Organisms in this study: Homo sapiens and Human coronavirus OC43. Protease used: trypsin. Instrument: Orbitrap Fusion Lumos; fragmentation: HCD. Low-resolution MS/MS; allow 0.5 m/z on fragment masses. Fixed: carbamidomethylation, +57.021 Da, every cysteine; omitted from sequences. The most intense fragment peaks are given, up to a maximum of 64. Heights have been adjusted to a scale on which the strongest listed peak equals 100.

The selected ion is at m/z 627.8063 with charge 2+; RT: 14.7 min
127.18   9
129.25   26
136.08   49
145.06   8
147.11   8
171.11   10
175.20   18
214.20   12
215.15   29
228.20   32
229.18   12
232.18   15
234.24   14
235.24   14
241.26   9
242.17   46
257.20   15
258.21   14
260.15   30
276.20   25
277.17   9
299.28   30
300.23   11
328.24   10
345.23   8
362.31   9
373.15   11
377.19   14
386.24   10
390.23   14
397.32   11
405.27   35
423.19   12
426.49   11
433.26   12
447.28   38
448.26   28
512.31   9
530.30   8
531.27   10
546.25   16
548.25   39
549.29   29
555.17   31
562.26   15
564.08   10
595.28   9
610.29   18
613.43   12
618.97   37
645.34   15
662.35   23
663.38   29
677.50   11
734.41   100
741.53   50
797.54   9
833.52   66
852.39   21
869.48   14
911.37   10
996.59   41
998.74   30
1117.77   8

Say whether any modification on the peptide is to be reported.
The answer is no.

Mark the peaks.
y1 +K at 147.11; y2 +I at 260.15; y3 +H at 397.32; y4 +D at 512.31; y5 +T at 613.43; y7 +GA at 741.53; y8 +Q at 869.48; y9 +E at 998.74; y10^2 +Q at 564.08; b3 +GAQ at 257.20; b4 +E at 386.24; y2-H2O at 242.17; b2 or y1-H2O at 129.25; b11^2 or y10-H2O^2 at 555.17; parent-H2O^2 at 618.97

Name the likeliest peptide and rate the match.
GAQEQGATDHIK
How sure: very high, 99%

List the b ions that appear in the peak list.
b3 and b4.